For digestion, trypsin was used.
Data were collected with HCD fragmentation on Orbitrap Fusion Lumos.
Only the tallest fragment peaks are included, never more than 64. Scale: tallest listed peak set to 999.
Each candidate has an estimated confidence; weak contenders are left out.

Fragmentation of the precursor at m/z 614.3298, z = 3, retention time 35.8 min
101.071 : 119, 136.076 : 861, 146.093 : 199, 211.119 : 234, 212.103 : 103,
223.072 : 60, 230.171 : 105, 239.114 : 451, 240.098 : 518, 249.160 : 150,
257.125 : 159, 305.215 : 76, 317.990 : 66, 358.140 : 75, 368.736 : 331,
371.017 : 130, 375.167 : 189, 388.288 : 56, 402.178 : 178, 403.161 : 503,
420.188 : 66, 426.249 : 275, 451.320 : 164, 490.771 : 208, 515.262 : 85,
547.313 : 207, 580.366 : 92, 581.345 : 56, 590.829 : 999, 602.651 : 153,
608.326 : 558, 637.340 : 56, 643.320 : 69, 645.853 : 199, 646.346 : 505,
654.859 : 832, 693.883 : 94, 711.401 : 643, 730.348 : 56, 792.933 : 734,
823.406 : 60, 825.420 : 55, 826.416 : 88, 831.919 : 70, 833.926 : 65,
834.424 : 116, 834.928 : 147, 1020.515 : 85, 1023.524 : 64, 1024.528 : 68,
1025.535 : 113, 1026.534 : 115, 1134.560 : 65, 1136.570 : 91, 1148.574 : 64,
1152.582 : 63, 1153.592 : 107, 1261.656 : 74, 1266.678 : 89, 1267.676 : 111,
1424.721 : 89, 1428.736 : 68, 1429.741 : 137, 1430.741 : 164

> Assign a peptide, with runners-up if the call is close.
QQYLQSIEDREK[+304.2071] (secure, 99%)

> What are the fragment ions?
a1: 101.071
Y immonium: 136.076
b2-H2O: 239.114
b2-NH3: 240.098
b2: 257.125
tag ion: 305.215
y3(2+): 368.736
b3-H2O: 402.178
b3-NH3: 403.161
b3: 420.188
y4(2+): 426.249
y1: 451.320
y5(2+): 490.771
b4-H2O: 515.262
y6(2+): 547.313
y2: 580.366
y7(2+): 590.829
parent-H2O(3+): 608.326
b5-H2O: 643.320
y8-H2O(2+): 645.853
y8-NH3(2+): 646.346
y8(2+): 654.859
y9(2+): 711.401
b6-H2O: 730.348
y10(2+): 792.933

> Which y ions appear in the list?
y1, y2, y3, y4, y5, y6, y7, y8, y9 and y10.

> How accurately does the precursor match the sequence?
m/z (calc) = 614.3290; error = +1.3 ppm.